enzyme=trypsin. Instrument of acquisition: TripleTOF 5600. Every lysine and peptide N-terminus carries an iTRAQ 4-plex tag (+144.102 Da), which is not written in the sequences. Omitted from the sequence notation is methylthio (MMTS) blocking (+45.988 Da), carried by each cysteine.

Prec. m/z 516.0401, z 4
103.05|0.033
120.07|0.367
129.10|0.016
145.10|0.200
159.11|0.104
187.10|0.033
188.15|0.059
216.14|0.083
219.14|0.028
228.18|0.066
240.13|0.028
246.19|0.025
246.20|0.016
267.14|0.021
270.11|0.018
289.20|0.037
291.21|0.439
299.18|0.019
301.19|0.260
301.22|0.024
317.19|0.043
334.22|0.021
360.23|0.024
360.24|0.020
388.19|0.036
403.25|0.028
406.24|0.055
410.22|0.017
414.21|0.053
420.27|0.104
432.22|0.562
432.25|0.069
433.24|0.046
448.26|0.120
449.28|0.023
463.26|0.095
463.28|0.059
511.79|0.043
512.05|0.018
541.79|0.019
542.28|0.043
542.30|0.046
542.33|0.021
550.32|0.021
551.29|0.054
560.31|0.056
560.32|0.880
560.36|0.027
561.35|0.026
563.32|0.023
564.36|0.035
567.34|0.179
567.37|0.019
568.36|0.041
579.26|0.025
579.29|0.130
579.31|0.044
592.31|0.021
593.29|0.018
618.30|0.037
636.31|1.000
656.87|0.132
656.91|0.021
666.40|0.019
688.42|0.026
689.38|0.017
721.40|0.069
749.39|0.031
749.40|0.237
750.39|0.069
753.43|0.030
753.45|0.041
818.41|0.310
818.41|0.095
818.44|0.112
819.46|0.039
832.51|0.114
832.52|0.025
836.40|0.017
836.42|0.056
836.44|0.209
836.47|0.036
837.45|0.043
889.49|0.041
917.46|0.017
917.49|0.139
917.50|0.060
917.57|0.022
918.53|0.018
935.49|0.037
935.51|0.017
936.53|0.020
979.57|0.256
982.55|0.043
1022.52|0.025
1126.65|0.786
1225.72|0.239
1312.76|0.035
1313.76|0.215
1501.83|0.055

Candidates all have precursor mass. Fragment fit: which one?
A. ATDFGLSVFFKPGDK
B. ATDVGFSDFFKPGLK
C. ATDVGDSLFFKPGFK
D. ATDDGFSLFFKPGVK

Selected: A, ATDFGLSVFFKPGDK.

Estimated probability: 99%
Explained peaks: {"291.21": "y1", "406.24": "y2", "463.26": "y3", "560.32": "y4", "832.51": "y5", "979.57": "y6", "1126.65": "y7", "1225.72": "y8", "1312.76": "y9", "656.87": "y9²⁺", "317.19": "b2", "432.22": "b3", "579.29": "b4", "636.31": "b5", "749.39": "b6", "836.42": "b7", "935.49": "b8", "1501.83": "b11", "542.30": "y4-H2O", "299.18": "b2-H2O", "414.21": "b3-H2O", "618.30": "b5-H2O", "818.41": "b7-H2O", "917.49": "b8-H2O", "819.46": "b13-H2O²⁺", "188.15": "a1", "289.20": "a2", "551.29": "a4", "511.79": "parent-NH3⁴⁺", "420.27": "int. FK", "567.34": "int. FFK"}